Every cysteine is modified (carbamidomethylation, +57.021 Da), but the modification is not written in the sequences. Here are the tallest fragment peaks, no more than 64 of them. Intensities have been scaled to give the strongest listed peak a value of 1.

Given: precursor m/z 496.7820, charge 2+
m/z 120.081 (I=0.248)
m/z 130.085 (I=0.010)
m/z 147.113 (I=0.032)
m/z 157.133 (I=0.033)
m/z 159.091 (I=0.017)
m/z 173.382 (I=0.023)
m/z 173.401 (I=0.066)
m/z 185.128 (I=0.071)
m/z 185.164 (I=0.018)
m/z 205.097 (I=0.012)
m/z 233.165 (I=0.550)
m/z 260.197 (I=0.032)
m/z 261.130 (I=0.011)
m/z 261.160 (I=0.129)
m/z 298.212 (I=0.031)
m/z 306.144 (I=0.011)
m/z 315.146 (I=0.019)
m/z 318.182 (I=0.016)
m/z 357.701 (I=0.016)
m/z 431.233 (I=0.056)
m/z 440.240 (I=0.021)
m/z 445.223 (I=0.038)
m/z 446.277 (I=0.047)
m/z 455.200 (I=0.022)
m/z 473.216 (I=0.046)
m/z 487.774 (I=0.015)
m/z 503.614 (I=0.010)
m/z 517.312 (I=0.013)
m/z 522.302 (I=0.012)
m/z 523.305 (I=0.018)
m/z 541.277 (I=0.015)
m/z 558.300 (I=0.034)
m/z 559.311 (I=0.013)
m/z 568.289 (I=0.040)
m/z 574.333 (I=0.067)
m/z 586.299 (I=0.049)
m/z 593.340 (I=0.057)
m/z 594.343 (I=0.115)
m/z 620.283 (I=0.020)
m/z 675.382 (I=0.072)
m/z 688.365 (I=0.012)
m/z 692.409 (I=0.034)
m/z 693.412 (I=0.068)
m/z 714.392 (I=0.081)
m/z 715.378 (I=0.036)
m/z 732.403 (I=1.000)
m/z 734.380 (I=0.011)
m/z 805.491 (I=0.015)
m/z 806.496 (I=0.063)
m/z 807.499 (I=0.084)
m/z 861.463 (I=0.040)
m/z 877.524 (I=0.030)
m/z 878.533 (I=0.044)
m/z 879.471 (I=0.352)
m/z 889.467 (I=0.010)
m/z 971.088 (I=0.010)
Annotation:
m/z 147.113: y1
m/z 260.197: y2
m/z 446.277: y3
m/z 517.312: y4
m/z 574.333: y5
m/z 675.382: y6
m/z 732.403: y7
m/z 879.471: y8
m/z 440.240: y8²⁺
m/z 261.160: b2
m/z 318.182: b3
m/z 130.085: y1-NH3
m/z 714.392: y7-H2O
m/z 715.378: y7-NH3
m/z 357.701: y7-H2O²⁺
m/z 861.463: y8-H2O
m/z 431.233: y8-H2O²⁺
m/z 233.165: a2
m/z 487.774: prec-H2O²⁺
m/z 205.097: internal FG
m/z 306.144: internal FGT
m/z 315.146: internal GAW
m/z 120.081: imm. F
m/z 159.091: imm. W
Leading candidate: LFGTGAWIK 99%
Modifications: none
Share of listed intensity explained: 72%
Bonds covered: 8 of 8
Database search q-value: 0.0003
Source protein: Uncharacterized protein (FEAC_15850, A0A0D8FU46)
Order taken from the database: none

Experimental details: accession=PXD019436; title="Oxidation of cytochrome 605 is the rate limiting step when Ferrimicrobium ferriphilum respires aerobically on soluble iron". Material from Ferrimicrobium acidiphilum DSM 19497 was analysed. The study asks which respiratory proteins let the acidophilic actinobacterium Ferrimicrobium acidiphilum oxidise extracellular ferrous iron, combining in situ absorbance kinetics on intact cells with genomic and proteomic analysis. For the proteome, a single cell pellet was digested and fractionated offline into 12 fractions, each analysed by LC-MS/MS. The sample: run type: fraction series; strain: DSM 19497; material: cells; fraction: basic reverse phase fraction 04. The digest was prepared with trypsin. Instrument used: Orbitrap Fusion. Fragmentation used: HCD.